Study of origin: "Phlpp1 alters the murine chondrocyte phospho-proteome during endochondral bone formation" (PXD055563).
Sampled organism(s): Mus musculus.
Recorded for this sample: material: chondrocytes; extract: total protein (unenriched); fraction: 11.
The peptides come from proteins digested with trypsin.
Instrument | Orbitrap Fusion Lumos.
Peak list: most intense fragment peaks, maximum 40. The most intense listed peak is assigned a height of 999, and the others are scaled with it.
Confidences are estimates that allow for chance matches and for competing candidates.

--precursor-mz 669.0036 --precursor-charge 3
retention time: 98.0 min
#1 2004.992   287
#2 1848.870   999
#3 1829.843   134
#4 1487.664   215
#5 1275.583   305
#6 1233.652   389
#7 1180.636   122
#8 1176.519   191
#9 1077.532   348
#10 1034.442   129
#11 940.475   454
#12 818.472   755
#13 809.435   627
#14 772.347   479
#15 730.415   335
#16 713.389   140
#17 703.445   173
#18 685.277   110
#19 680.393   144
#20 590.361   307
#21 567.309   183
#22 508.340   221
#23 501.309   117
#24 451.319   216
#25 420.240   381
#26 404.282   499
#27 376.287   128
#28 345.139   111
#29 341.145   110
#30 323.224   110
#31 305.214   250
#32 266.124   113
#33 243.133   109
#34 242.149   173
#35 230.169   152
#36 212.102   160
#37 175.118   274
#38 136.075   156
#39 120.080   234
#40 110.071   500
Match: [+304.2071]-GRPDVAAFDFTSMMR
Reliability: 90%
Modifications: a TMTpro tag on the N-terminus; Formula: C81[13C]7H138N22[15N]2O25S2; Theoretical neutral mass: 2003.9882 Da; Precursor mass error: +0.4 ppm; Explained intensity: 32%; Organism: Mus musculus; Neutral mass: 2003.989 Da; Residues the ladder does not order: G1-R2, P3-D4, F8-D9, F10-M14
Matched peaks:
#1 2004.992   287 parent
#2 1848.870   999 unknown
#3 1829.843   134 unknown
#4 1487.664   215 y13
#5 1275.583   305 y11
#6 1233.652   389 b9
#7 1180.636   122 unknown
#8 1176.519   191 y10
#9 1077.532   348 unknown
#10 1034.442   129 y8
#11 940.475   454 unknown
#12 818.472   755 unknown
#13 809.435   627 unknown
#14 772.347   479 y6
#15 730.415   335 b4
#16 713.389   140 b4-NH3
#17 703.445   173 unknown
#18 685.277   110 unknown
#19 680.393   144 unknown
#20 590.361   307 unknown
#21 567.309   183 unknown
#22 508.340   221 unknown
#23 501.309   117 b2-NH3
#24 451.319   216 unknown
#25 420.240   381 unknown
#26 404.282   499 unknown
#27 376.287   128 unknown
#28 345.139   111 unknown
#29 341.145   110 unknown
#30 323.224   110 unknown
#31 305.214   250 intact tag
#32 266.124   113 unknown
#33 243.133   109 unknown
#34 242.149   173 internal VAA
#35 230.169   152 unknown
#36 212.102   160 unknown
#37 175.118   274 y1
#38 136.075   156 unknown
#39 120.080   234 imm(F)
#40 110.071   500 unknown